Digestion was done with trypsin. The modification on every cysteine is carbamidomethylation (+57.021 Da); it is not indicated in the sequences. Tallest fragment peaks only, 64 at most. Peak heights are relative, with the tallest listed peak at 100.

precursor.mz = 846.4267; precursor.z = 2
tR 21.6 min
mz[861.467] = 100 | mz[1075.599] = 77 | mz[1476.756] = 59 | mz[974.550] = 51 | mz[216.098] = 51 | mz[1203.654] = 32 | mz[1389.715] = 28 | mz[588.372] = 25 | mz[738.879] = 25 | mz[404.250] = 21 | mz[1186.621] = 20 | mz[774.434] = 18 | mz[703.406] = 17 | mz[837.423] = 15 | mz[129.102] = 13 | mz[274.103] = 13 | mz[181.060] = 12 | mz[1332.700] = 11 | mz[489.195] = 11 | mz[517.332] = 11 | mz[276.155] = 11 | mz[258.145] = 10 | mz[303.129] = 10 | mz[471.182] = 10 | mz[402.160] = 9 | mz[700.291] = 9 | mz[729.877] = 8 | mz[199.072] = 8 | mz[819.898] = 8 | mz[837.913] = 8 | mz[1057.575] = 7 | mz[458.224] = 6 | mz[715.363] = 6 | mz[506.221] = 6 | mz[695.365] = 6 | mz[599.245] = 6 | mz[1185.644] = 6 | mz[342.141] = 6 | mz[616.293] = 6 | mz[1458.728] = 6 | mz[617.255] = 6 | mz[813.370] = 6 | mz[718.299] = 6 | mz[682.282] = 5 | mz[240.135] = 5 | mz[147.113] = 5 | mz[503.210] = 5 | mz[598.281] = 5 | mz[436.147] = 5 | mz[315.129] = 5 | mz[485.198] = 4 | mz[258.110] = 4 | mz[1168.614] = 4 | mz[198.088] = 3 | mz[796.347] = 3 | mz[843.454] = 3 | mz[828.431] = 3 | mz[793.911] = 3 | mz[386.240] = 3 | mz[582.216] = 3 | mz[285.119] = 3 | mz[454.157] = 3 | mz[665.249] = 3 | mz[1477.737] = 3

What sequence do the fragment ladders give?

The precursor m/z of 846.4267 at charge 2+ translates to a neutral mass of 1690.839 Da.

For the y series, read from the C-terminus and start from water plus a proton (19.018):
y1 147.113: +128.095 = K
y2 276.155: +129.042 = E
y3 404.250: +128.095 = K
y4 517.332: +113.082 = L/I
y5 588.372: +71.040 = A
y ion 774.434: +186.062 = a mass that would fit W, or A + D, or E + G
y ion 861.467: +87.033 = S
y ion 974.550: +113.083 = L/I
y ion 1075.599: +101.049 = T
y ion 1203.654: +128.055 = Q
y ion 1332.700: +129.046 = E
y ion 1389.715: +57.015 = G
y ion 1476.756: +87.041 = S
Last y -> MH+ (whole peptide): 215.09 = a mass that would fit N + T, or Q + S

b series, N-terminal end first, starting from the mass of a proton (1.007):
b2 216.098: +215.091 = a mass that would fit N + T, or Q + S
b3 303.129: +87.031 = S
b ion 489.195: +186.066 = a mass that would fit W, or A + D, or E + G
b ion 617.255: +128.060 = Q
b ion 718.299: +101.044 = T

What the steps support is (215.091 Da)SGEQTLS(186.062 Da)ALKEK; they leave the rest open. I and L are not distinguished.

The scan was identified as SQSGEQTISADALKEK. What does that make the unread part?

SQ weighs 215.091, for the gap of 215.091.
AD weighs 186.064, for the gap of 186.062.
The whole peptide comes to 1690.837 Da, against 1690.839 measured.

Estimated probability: 99%
Ion assignments:
| m/z | ion |
|---|---|
| 129.10 | y1-H2O |
| 147.11 | y1 |
| 198.09 | b2-H2O |
| 199.07 | b2-NH3 |
| 216.10 | b2 |
| 258.11 | int EQ |
| 258.15 | y2-H2O |
| 274.10 | int SGE |
| 276.16 | y2 |
| 285.12 | b3-H2O |
| 303.13 | b3 |
| 315.13 | int GEQ |
| 342.14 | b4-H2O |
| 386.24 | y3-H2O |
| 402.16 | int QSGE |
| 404.25 | y3 |
| 471.18 | b5-H2O |
| 489.20 | b5 |
| 517.33 | y4 |
| 588.37 | y5 |
| 599.25 | b6-H2O |
| 617.26 | b6 |
| 695.37 | y13++ |
| 700.29 | b7-H2O |
| 718.30 | b7 |
| 729.88 | y14-H2O++ |
| 738.88 | y14++ |
| 774.43 | y7 |
| 793.91 | y15-H2O++ |
| 813.37 | b8-H2O |
| 837.42 | parent-H2O++ |
| 837.91 | parent-NH3++ |
| 843.45 | y8-H2O |
| 861.47 | y8 |
| 974.55 | y9 |
| 1075.60 | y10 |
| 1185.64 | y11-H2O |
| 1186.62 | y11-NH3 |
| 1203.65 | y11 |
| 1332.70 | y12 |
| 1389.72 | y13 |
| 1476.76 | y14 |